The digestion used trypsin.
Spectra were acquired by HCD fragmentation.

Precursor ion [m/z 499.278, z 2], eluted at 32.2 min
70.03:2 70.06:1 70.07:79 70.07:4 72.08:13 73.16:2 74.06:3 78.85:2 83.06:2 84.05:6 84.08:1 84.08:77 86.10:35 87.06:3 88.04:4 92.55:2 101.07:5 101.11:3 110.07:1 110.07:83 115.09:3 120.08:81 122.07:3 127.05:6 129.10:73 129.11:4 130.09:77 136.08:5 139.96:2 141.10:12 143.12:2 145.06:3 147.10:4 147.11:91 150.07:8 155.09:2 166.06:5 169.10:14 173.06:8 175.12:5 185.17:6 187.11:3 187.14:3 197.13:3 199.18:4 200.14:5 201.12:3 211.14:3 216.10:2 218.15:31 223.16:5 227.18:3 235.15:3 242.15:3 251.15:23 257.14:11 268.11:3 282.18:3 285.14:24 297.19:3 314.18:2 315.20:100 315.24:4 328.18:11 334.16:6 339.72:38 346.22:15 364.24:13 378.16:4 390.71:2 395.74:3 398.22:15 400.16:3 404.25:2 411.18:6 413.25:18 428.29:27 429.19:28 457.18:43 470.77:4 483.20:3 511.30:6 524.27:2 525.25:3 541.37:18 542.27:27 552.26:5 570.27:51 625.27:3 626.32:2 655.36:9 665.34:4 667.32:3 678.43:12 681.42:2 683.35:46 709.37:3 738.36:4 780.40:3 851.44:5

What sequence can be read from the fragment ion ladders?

The precursor's neutral mass is 996.541 Da, given m/z 499.278 and charge 2+.

y ions read from the C-terminal end; the starting point is water plus a proton (19.018):
y1 147.11: +128.09 = K
y2 218.15: +71.04 = A
y3 315.20: +97.05 = P
y4 428.29: +113.09 = L/I
y5 541.37: +113.08 = L/I
y6 678.43: +137.06 = H
The gap from the last y ion to the whole peptide (MH+) is 319.12, which corresponds to a gap (residues unknown)

b series read N-terminus first; origin at a proton (1.007):
b2 173.06: +172.05 = perhaps D + G (order unknown)
b4 457.18: +284.12 = perhaps F + H (order unknown)
b5 570.27: +113.09 = L/I
b6 683.35: +113.08 = L/I
b7 780.40: +97.05 = P
b8 851.44: +71.04 = A
Final b -> MH+ less water: 128.10 = K

Joining the ladders at b 173.06 and y 678.43: 147.07 = F

Sequence with mass gaps: [172.05 Da]FHLLPAK. L is written for L/I.

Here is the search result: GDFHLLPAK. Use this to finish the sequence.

Gap 172.05 -> GD (172.048)
Peptide mass: 996.539 Da (calculated).

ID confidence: 99%
Fragment matches:
70.07 imm(P)
84.08 imm(K-NH3)
86.10 imm(L/I)
88.04 imm(D)
101.11 imm(K)
110.07 imm(H)
120.08 imm(F)
129.10 y1-H2O+
130.09 y1-NH3+
141.10 PA-CO internal
145.06 a2+
147.11 y1+
169.10 PA internal
173.06 b2+
199.18 LL-CO internal
200.14 y2-H2O+
201.12 y2-NH3+
211.14 LP internal
218.15 y2+
223.16 HL-CO internal
227.18 LL internal
251.15 HL internal
257.14 FH-CO internal
282.18 LPA internal
285.14 FH internal
297.19 y3-H2O+
315.20 y3+
339.72 y6++
364.24 HLL internal
390.71 b7++
398.22 FHL internal
400.16 DFH internal
413.25 y7++
428.29 y4+
429.19 a4+
457.18 b4+
470.77 y8++
511.30 FHLL internal
541.37 y5+
542.27 a5+
552.26 b5-H2O+
570.27 b5+
655.36 a6+
665.34 b6-H2O+
678.43 y6+
683.35 b6+
780.40 b7+
851.44 b8+